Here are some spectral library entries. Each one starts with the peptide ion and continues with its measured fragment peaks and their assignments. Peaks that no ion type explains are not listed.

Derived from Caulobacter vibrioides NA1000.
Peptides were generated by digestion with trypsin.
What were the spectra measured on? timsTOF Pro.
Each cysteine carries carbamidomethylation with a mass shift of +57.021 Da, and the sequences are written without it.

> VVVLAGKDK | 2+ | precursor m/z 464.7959
199.143	2	b_2
213.160	3	internal VL
262.139	5	y_2
298.211	7	b_3
301.149	9	internal GKD
312.227	2	internal VVL
341.217	2	internal VLAG
370.245	3	internal LAGK
372.188	12	internal AGKD
372.218	1	y_3-H2O
383.261	1	internal VVLA
390.235	6	y_3
411.296	2	b_4
429.244	4	y_4-H2O
447.255	33	y_4
500.283	5	y_5-H2O
518.293	67	y_5
613.369	3	y_6-H2O
631.376	77	y_6
712.441	3	y_7-H2O
730.446	100	y_7
754.484	1	a_8
782.480	1	b_8
829.515	18	y_8
928.586	3	precursor
P(correct): 0.99